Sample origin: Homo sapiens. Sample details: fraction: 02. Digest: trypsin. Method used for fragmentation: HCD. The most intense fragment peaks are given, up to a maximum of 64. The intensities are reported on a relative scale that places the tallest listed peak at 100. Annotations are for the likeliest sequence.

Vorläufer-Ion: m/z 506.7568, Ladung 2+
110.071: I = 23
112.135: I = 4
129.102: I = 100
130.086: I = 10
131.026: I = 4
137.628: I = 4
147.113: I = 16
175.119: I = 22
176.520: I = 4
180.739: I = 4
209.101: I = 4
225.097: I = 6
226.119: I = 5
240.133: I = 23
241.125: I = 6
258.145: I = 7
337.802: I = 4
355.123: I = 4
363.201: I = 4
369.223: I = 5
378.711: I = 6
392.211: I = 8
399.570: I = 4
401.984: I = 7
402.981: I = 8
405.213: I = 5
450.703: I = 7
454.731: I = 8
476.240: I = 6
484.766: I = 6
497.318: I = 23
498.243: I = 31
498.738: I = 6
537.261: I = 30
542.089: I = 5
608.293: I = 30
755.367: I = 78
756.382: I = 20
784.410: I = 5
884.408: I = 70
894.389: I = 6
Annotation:
175.119  y1 +R
363.201  y3 +ST
537.261  y5 +SS
608.293  y6 +A
755.367  y7 +F
884.408  y8 +E
258.145  b2 +KE
405.213  b3 +F
240.133  b2-H2O
498.243  precursor-NH3 2+
ID: KEFASSSTR
Confidence: 99%
PTMs: none; Theoretical neutral mass: 1011.4985 Da; Precursor error: +0.5 ppm; Intensity explained: 48%; Cleavages seen: 6 of 8; Precursor neutral mass: 1011.499 Da